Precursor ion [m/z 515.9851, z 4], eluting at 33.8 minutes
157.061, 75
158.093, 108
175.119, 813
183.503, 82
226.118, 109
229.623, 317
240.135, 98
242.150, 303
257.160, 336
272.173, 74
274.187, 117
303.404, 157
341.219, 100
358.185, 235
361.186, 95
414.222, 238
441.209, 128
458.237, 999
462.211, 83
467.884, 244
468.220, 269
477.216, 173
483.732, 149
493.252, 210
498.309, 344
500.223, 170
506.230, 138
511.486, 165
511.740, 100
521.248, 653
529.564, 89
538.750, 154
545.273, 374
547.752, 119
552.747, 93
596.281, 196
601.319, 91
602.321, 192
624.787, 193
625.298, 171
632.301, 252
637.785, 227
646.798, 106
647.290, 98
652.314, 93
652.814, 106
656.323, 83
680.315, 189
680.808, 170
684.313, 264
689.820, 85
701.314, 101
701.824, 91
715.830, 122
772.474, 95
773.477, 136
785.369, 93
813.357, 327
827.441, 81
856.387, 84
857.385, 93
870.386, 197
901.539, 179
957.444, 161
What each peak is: 158.093: y1-NH3 | 175.119: y1 | 229.623: y4²⁺ | 358.185: b3 | 361.186: y3 | 441.209: y4-NH3 | 458.237: y4 | 477.216: b12³⁺ | 493.252: a4 | 506.230: b13³⁺ | 511.486: prec-H2O⁴⁺ | 511.740: prec-H2O⁴⁺ M+1 | 521.248: b4 | 538.750: y10-H2O²⁺ | 545.273: y5 | 547.752: y10²⁺ | 552.747: b9²⁺ | 596.281: y11²⁺ | 624.787: y12²⁺ | 632.301: y6 | 637.785: b11-H2O²⁺ | 646.798: b11²⁺ | 647.290: int PHTSHS | 656.323: a5 | 680.315: y13-H2O²⁺ | 680.808: y13-NH3²⁺ | 684.313: b5 | 813.357: b6 | 856.387: y8 | 857.385: y8 M+1 | 870.386: b7 | 957.444: y9
Sequences that fit: {"RSNYYEGPHTSHSSPADR": "99%"}
Matched intensity: 62%; Cleavages seen: 14 of 17; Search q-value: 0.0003; Protein match: Isoform 3 of NTF2-related export protein 2 (NXT2, Q9NPJ8-3); Residues: 19-36; Species: Homo sapiens; Stretches of unproven order: R1-N3, A16-D17

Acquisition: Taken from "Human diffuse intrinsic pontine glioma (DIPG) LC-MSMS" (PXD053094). The origin of the sample is Homo sapiens. Digestion enzyme: trypsin. Spectra were acquired by HCD fragmentation; the instrument was Q Exactive HF.